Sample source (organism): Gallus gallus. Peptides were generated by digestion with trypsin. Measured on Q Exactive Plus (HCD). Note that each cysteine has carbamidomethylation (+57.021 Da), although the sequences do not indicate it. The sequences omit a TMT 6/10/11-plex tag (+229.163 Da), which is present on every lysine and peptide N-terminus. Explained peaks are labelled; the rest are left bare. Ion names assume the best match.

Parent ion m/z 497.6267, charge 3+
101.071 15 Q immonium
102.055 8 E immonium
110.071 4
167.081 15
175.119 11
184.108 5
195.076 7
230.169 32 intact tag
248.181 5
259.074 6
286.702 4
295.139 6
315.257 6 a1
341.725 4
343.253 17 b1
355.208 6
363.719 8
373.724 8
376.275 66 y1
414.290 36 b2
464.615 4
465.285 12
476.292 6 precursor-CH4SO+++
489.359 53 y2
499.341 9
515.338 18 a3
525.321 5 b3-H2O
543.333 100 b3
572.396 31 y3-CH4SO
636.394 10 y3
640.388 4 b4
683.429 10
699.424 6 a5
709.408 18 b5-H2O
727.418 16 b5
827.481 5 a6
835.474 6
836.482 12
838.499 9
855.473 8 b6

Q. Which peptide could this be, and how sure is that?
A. LAEPSQM[Oxidation]LK
Estimated confidence: 0.99
Other candidates: n/a